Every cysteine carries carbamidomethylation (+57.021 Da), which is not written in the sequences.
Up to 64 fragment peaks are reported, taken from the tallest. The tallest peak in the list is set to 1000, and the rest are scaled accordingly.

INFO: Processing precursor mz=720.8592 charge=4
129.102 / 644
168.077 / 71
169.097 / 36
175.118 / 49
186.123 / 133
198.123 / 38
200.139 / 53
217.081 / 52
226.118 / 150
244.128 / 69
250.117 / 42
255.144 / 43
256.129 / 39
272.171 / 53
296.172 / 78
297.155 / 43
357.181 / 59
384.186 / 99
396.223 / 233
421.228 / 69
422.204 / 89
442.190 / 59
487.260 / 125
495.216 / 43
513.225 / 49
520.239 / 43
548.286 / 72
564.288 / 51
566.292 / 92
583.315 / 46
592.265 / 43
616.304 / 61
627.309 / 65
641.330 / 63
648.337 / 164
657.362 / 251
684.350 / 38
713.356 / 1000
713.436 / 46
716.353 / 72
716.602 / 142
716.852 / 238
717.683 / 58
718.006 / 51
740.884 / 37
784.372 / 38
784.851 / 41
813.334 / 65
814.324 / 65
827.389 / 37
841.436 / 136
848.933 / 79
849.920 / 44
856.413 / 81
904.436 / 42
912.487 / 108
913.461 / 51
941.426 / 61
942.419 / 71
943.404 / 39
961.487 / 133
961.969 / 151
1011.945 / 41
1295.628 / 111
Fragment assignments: b2-H2O = 168.077; int PA = 169.097; y1 = 175.118; int GK = 186.123; int PQ-CO = 198.123; int AK = 200.139; int SE = 217.081; int PQ = 226.118; int DK = 244.128; y2-NH3 = 255.144; int PAS = 256.129; y2 = 272.171; b3-H2O = 296.172; b3-NH3 = 297.155; y6^2+ = 357.181; b4-NH3 = 384.186; y7^2+ = 421.228; int PQSE = 442.190; y4 = 487.260; b5-NH3 = 513.225; b10-NH3^2+ = 520.239; y10^2+ = 564.288; y16^3+ = 566.292; int PASQAK = 583.315; y5 = 616.304; int PQSEGK = 627.309; y18^3+ = 641.330; y12^2+ = 648.337; y6 = 713.356; p-H2O^4+ = 716.353; p-NH3^4+ = 716.602; p-NH3^4+ isotope = 716.852; b15-H2O^2+ = 784.372; b8-H2O = 813.334; b8-NH3 = 814.324; y16^2+ = 848.933; y24^3+ = 856.413; y8 = 912.487; b9-H2O = 941.426; b9-NH3 = 942.419; y18^2+ = 961.487
Match: QGKSEGEDKPQSEGKPASQAKPESQPR
Estimated confidence: very strong
Other possibilities: n/a
Theoretical neutral mass: 2879.4009 Da
Mass error: +2.3 ppm
Measured neutral mass: 2879.408 Da

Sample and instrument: Sample species: Homo sapiens. Sample details: clinical group: histologically normal; time: fetal; material: liver; extract: basic reversed-phase peptide fractionation; method: basic reversed-phase fractionation, LTQ Orbitrap Elite; fraction: 21. Digest: trypsin. Fragmentation technique: HCD.